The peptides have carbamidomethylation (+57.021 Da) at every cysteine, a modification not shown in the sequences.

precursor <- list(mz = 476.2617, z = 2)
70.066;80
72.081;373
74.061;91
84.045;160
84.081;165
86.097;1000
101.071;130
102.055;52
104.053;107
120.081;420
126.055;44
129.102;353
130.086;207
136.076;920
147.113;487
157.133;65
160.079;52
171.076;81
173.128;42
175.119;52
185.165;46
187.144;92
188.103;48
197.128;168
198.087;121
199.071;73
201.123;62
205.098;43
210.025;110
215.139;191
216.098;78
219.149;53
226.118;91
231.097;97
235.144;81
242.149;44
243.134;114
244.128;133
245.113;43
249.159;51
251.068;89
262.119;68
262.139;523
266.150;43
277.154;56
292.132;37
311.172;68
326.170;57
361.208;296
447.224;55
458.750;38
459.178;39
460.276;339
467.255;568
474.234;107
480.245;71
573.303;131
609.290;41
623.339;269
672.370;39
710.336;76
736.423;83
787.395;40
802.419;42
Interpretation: QSLYVVDK
Probability correct: 0.99
Mods: none
Molecular formula: C43H70N10O14
Calculated monoisotopic mass: 950.5073 Da
Precursor mass error: +1.6 ppm
Taxon: Porites lobata
Fragment ions:
* 86.097 = immonium L/I
* 136.076 = immonium Y
* 467.255 = precursor-H2O++
* 262.139 = y2+
* 147.113 = y1+
* 72.081 = immonium V
* 129.102 = y1-H2O+
* 460.276 = y4+
* 361.208 = y3+
* 623.339 = y5+
* 130.086 = y1-NH3+
* 84.081 = immonium K-NH3
* 84.045 = immonium Q-NH3
* 244.128 = y2-H2O+
* 573.303 = b5-H2O+
* 101.071 = a1+
* 198.087 = b2-H2O+
* 474.234 = b4-H2O+
* 736.423 = y6+
* 216.098 = b2+
* 199.071 = b2-NH3+
* 311.172 = b3-H2O+
* 201.123 = SL internal
* 277.154 = LY internal
* 249.159 = LY-CO internal
* 188.103 = a2+
* 245.113 = y2-NH3+
* 173.128 = SL-CO internal
* 787.395 = b7-H2O+
* 672.370 = b6-H2O+

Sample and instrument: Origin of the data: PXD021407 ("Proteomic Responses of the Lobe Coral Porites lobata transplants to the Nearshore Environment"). The sample was obtained from Porites lobata. Experimental condition: material: coral fragment; extract: host S9 post-mitochondrial protein fraction, tryptic digest. The proteins had been digested by trypsin. Note that the data were acquired on Q Exactive with HCD fragmentation.